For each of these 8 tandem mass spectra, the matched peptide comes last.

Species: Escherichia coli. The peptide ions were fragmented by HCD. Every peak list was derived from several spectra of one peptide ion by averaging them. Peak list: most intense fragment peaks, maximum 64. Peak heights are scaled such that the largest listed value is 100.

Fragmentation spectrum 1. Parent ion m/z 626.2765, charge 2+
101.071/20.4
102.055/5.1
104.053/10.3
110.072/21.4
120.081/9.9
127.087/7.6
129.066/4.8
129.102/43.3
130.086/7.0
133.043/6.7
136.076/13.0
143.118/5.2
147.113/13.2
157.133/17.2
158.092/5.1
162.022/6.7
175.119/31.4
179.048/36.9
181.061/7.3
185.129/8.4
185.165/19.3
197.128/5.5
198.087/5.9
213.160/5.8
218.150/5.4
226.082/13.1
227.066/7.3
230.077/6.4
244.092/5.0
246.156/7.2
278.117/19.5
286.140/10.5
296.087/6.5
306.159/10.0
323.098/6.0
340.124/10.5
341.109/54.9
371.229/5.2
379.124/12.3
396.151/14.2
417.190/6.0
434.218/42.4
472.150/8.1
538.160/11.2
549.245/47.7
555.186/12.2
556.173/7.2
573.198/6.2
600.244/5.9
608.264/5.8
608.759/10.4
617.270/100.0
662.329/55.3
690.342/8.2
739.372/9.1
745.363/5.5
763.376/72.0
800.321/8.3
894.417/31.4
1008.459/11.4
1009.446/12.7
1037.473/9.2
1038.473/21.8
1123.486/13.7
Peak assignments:
* 101.071 = a1
* 104.053 = immonium M
* 158.092 = y1-NH3
* 175.119 = y1
* 226.082 = b2-H2O
* 227.066 = b2-NH3
* 230.077 = int(N(+0.98)N)
* 244.092 = b2
* 306.159 = y2
* 340.124 = b3-H2O
* 341.109 = b3-NH3
* 417.190 = y3-NH3
* 434.218 = y3
* 472.150 = b4-NH3
* 549.245 = y4
* 573.198 = b5-NH3
* 617.270 = parent-H2O 2+
* 662.329 = y5
* 745.363 = y6-H2O
* 763.376 = y6
* 800.321 = b7-H2O
* 894.417 = y7
* 1008.459 = y8
* 1009.446 = y8 isotope
* 1123.486 = y9
Putative IDs:
1. QN(+0.98)NMTLDQMR (confidence 95%)
Formula: C48H82N16O19S2; Protein: Chaperone SurA (surA, P0ABZ6); Protein positions: 106-115; Taxon: Escherichia coli

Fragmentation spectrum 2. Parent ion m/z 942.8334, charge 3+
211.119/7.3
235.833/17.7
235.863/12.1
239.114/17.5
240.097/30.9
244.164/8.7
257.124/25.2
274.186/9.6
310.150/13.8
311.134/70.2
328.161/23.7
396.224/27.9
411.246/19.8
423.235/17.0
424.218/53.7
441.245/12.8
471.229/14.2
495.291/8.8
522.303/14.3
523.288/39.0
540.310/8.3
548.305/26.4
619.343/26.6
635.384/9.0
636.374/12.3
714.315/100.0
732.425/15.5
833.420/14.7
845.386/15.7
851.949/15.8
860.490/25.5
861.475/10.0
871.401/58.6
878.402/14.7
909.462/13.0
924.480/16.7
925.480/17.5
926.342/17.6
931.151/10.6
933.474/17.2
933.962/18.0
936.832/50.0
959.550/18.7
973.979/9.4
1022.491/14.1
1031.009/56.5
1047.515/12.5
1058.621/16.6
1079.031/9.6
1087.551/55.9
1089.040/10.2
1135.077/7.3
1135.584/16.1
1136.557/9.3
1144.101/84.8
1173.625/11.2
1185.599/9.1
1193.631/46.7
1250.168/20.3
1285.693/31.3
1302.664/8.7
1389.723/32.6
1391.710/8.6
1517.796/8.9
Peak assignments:
* 239.114 = b2-H2O
* 240.097 = b2-NH3
* 257.124 = b2
* 274.186 = y2
* 310.150 = b3-H2O
* 311.134 = b3-NH3
* 328.161 = b3
* 411.246 = y3
* 423.235 = b4-H2O
* 424.218 = b4-NH3
* 441.245 = b4
* 522.303 = b5-H2O
* 523.288 = b5-NH3
* 540.310 = b5
* 548.305 = y4
* 619.343 = y5
* 635.384 = b6-H2O
* 636.374 = b6-NH3
* 732.425 = y6
* 851.949 = y15 2+
* 860.490 = y7
* 909.462 = y16 2+
* 925.480 = b17-H2O 2+
* 936.832 = parent-H2O 3+
* 959.550 = y8
* 973.979 = y17 2+
* 1022.491 = y18-NH3 2+
* 1031.009 = y18 2+
* 1058.621 = y9
* 1079.031 = y19-NH3 2+
* 1087.551 = y19 2+
* 1135.077 = y20-H2O 2+
* 1135.584 = y20-NH3 2+
* 1144.101 = y20 2+
* 1193.631 = y21 2+
* 1250.168 = y22 2+
* 1285.693 = y23 2+
* 1389.723 = y12
* 1517.796 = y13
Putative IDs:
1. QQALVLINEDNAKSEDVVQLAHHVR (confidence 99%)
Formula: C121H200N38O40; Protein: UDP-N-acetylenolpyruvoylglucosamine reductase (murB, P08373); Protein positions: 287-311; Taxon: Escherichia coli

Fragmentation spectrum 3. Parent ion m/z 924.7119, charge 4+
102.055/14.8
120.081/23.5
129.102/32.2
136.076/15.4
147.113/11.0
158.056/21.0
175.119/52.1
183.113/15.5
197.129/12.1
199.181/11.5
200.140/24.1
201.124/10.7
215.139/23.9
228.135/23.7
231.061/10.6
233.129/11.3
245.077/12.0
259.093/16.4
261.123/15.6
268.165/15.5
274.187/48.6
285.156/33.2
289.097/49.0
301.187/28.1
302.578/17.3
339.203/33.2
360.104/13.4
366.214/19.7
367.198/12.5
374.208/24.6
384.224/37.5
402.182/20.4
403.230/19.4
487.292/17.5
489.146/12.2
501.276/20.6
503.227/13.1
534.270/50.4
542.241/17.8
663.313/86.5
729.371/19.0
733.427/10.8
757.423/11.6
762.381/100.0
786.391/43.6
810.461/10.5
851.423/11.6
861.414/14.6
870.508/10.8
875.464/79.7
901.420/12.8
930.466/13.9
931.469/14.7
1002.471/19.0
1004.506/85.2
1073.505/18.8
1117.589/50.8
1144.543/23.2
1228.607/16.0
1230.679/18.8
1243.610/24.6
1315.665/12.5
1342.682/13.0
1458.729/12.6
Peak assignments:
* 102.055 = immonium E
* 120.081 = immonium F
* 136.076 = immonium Y
* 175.119 = y1
* 197.129 = int(VP)
* 200.140 = a2
* 228.135 = b2
* 231.061 = int(DD)
* 233.129 = int(PY-CO)
* 245.077 = int(DE)
* 259.093 = int(EE)
* 261.123 = int(PY)
* 274.187 = y2
* 285.156 = b3
* 360.104 = int(DDE)
* 366.214 = b4-H2O
* 367.198 = b4-NH3
* 374.208 = int(PYI)
* 384.224 = b4
* 403.230 = y3
* 487.292 = int(PYII)
* 489.146 = int(DDEE)
* 534.270 = y4
* 663.313 = y5
* 733.427 = int(PYIIVF)
* 757.423 = b7
* 762.381 = y6
* 870.508 = b8
* 875.464 = y7
* 931.469 = b16-NH3 2+
* 1004.506 = y8
* 1117.589 = y9
* 1230.679 = y10
* 1342.682 = y11-NH3
* 1458.729 = b25-H2O 2+
Putative IDs:
1. QVGVPYIIVFLN(+0.98)KC(+57.02)DMVDDEELLELVEMEVR (confidence 99%)
Formula: C164H263N37O53S3

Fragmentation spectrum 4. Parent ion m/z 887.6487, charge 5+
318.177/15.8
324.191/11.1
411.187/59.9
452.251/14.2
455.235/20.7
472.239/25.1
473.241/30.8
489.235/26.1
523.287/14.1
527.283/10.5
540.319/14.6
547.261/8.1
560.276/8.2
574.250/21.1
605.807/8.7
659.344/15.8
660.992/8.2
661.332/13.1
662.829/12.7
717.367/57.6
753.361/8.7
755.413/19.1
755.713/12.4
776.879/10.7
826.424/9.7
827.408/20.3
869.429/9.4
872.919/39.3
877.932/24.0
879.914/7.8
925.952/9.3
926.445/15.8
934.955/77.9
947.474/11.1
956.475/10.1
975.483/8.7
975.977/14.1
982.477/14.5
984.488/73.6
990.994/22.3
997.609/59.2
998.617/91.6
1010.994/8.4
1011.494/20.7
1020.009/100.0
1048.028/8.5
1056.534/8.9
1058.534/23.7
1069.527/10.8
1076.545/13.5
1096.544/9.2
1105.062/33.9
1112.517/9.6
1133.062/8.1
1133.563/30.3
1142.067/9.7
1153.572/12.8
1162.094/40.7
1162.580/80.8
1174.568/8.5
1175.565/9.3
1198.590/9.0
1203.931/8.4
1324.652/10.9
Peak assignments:
* 318.177 = y4
* 324.191 = b3-NH3
* 452.251 = b4-NH3
* 455.235 = y5
* 523.287 = b5-NH3
* 540.319 = b5
* 605.807 = y11 2+
* 662.829 = y12 2+
* 755.413 = b8
* 776.879 = y14 2+
* 827.408 = y15 2+
* 869.429 = y16-NH3 2+
* 877.932 = y16 2+
* 925.952 = y17-H2O 2+
* 926.445 = y17-NH3 2+
* 934.955 = y17 2+
* 947.474 = b20-H2O 2+
* 956.475 = b20 2+
* 975.483 = y18-H2O 2+
* 975.977 = y18-NH3 2+
* 984.488 = y18 2+
* 990.994 = b21-H2O 2+
* 1010.994 = y19-H2O 2+
* 1020.009 = y19 2+
* 1048.028 = b22-NH3 2+
* 1056.534 = b22 2+
* 1069.527 = y31 3+
* 1076.545 = y20 2+
* 1096.544 = y21-NH3 2+
* 1105.062 = y21 2+
* 1112.517 = b12-NH3
* 1133.062 = b24-H2O 2+
* 1133.563 = b24-NH3 2+
* 1142.067 = b24 2+
* 1153.572 = y22-NH3 2+
* 1162.094 = y22 2+
* 1162.580 = y22 2+ isotope
* 1174.568 = y34 3+
* 1324.652 = y12
Putative IDs:
1. QIVQAGGTASDTVIRDGGGQSLNGLAVNTTLDNRGEQWVHGGGK (confidence 90%)
Formula: C185H301N61O66

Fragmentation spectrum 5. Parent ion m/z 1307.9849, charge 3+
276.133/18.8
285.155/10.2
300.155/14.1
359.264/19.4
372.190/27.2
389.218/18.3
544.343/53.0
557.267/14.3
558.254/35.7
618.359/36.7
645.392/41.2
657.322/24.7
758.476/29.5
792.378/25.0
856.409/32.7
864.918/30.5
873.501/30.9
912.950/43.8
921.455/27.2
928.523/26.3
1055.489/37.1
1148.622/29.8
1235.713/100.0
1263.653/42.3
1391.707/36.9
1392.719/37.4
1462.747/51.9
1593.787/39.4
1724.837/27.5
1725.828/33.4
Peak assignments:
* 276.133 = b2
* 285.155 = int(GQV)
* 300.155 = int(LAD)
* 359.264 = y3
* 372.190 = b3-NH3
* 389.218 = b3
* 544.343 = y5
* 557.267 = b5-H2O
* 558.254 = b5-NH3
* 645.392 = y6
* 657.322 = b6-NH3
* 758.476 = y7
* 792.378 = b15-H2O 2+
* 856.409 = b16-H2O 2+
* 873.501 = y8
* 912.950 = b17-H2O 2+
* 1148.622 = y10
* 1263.653 = y11
* 1391.707 = y12
* 1392.719 = y12 isotope
* 1462.747 = y13
* 1593.787 = y14
* 1724.837 = y15
* 1725.828 = y15 isotope
Putative IDs:
1. QFLADVPAHTSFTN(+0.98)AQLLEIMMAQDFQDLTGQVIK (confidence 90%)
Formula: C175H273N43O55S2; Protein: Protein phosphatase CheZ (cheZ, P0A9H9); Protein positions: 116-150; Taxon: Escherichia coli

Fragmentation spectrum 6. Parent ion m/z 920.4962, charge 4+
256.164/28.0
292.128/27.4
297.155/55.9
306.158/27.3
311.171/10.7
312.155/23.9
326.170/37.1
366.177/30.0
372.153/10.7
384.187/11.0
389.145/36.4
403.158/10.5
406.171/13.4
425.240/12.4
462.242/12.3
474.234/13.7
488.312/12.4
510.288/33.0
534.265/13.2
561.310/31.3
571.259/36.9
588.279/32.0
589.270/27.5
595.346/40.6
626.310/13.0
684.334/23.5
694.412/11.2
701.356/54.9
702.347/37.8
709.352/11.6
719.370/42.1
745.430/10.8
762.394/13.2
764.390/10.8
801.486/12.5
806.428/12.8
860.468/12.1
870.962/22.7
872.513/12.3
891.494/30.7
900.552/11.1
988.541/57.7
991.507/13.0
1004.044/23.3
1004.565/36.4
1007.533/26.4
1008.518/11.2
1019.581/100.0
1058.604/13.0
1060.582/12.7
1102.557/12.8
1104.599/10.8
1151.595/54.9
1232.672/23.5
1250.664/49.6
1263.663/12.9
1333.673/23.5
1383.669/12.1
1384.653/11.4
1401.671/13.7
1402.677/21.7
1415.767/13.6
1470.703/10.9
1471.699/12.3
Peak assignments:
* 292.128 = b2
* 297.155 = int(PAQ)
* 326.170 = int(PDL)
* 384.187 = int(PAQS)
* 389.145 = b3-NH3
* 406.171 = b3
* 425.240 = int(PDLV)
* 462.242 = int(PHVQ)
* 510.288 = y9 2+
* 561.310 = int(PHVQV)
* 588.279 = b5-H2O
* 589.270 = b5-NH3
* 595.346 = y5
* 626.310 = int(PAQSLE)
* 694.412 = y6
* 701.356 = b6-H2O
* 702.347 = b6-NH3
* 719.370 = b6
* 745.430 = y20 3+
* 1004.565 = y18 2+
* 1019.581 = y9
* 1102.557 = b10
* 1232.672 = y22 2+
* 1263.663 = y11
Putative IDs:
1. QYNISLPAQSLETLIPHVQVIAN(+0.98)EPDLVSFLTK (confidence 90%)
Formula: C168H268N40O52; Protein: Adenosine deaminase (add, P22333); Protein positions: 30-62; Taxon: Escherichia coli

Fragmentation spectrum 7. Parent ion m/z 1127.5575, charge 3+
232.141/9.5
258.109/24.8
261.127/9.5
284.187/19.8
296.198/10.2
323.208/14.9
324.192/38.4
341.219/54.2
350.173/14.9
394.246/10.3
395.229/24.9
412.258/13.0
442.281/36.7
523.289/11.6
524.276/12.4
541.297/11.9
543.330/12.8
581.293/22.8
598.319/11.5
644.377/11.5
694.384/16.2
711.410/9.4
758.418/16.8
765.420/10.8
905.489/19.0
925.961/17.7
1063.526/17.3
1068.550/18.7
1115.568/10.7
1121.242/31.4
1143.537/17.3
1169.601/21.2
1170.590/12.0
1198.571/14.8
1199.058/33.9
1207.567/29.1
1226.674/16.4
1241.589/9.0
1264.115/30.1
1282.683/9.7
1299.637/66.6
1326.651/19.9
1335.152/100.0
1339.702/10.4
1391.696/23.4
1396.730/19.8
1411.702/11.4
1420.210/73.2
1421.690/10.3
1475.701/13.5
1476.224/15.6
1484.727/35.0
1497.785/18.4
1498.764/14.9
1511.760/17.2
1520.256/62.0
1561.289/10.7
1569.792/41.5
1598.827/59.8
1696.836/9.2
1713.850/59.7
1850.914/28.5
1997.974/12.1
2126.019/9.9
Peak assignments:
* 232.141 = y2
* 258.109 = int(AEG)
* 324.192 = b3-H2O
* 395.229 = b4-H2O
* 442.281 = y4
* 524.276 = b5-H2O
* 543.330 = y5
* 581.293 = b6-H2O
* 644.377 = y6
* 694.384 = b7-H2O
* 758.418 = y7
* 765.420 = b8-H2O
* 905.489 = y8
* 925.961 = y17 2+
* 1063.526 = y20 2+
* 1068.550 = y9
* 1143.537 = y21 2+
* 1169.601 = y10
* 1170.590 = y10 isotope
* 1198.571 = y22-H2O 2+
* 1199.058 = y22-NH3 2+
* 1207.567 = y22 2+
* 1264.115 = y23 2+
* 1282.683 = y11
* 1299.637 = y24 2+
* 1326.651 = y25-NH3 2+
* 1335.152 = y25 2+
* 1339.702 = y12
* 1391.696 = y26 2+
* 1396.730 = y13
* 1411.702 = y27-NH3 2+
* 1420.210 = y27 2+
* 1475.701 = y28-H2O 2+
* 1476.224 = y28-NH3 2+
* 1484.727 = y28 2+
* 1497.785 = y14
* 1498.764 = y14 isotope
* 1520.256 = y29 2+
* 1561.289 = y30-NH3 2+
* 1569.792 = y30 2+
* 1598.827 = y15
* 1696.836 = y16-NH3
* 1713.850 = y16
* 1850.914 = y17
* 1997.974 = y18
* 2126.019 = y20
Putative IDs:
1. Q(+0.98)LVAEGIAAIQC(+57.02)GAFHN(+0.98)TTGGLTYFNTTPLGR (confidence 95%)
Formula: C149H230N40O48S; Protein: Argininosuccinate synthase (argG, P0A6E4); Protein positions: 76-107; Taxon: Escherichia coli

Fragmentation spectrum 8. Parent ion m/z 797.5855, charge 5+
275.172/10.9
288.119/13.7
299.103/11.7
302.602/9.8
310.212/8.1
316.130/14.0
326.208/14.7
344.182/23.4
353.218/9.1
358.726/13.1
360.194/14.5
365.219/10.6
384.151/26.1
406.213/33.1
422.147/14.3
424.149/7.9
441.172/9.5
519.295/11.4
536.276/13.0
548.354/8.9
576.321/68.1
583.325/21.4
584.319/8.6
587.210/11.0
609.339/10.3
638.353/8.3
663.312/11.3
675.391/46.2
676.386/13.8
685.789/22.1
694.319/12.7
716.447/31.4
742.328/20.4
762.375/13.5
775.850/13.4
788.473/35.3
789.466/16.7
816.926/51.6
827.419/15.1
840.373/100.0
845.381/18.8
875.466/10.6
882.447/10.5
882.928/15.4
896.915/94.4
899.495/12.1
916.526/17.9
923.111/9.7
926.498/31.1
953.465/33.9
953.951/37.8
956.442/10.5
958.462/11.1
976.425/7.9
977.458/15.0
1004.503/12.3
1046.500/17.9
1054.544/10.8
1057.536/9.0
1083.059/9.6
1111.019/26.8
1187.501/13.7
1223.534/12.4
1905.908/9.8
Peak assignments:
* 275.172 = y2
* 316.130 = int(WE)
* 384.151 = int(PGND)
* 406.213 = y3
* 441.172 = int(PGNDG)
* 519.295 = y4
* 576.321 = y5
* 675.391 = y6
* 676.386 = y6 isotope
* 694.319 = b12 2+
* 775.850 = b13 2+
* 788.473 = y7
* 789.466 = y7 isotope
* 816.926 = y15 2+
* 840.373 = b14 2+
* 882.447 = y16 2+
* 896.915 = b15 2+
* 916.526 = y8
* 953.465 = b16 2+
* 953.951 = b16 2+ isotope
* 1046.500 = b17 2+
* 1111.019 = b18 2+
* 1905.908 = b16
Putative IDs:
1. Q(-17.03)VVPDYEHLHDAYELLWEMPGNDGYLQLVGIMQK (confidence 90%)
Formula: C182H267N43O54S2; Protein: Ribonucleoside-diphosphate reductase 1 subunit alpha (nrdA, P00452); Protein positions: 654-687; Taxon: Escherichia coli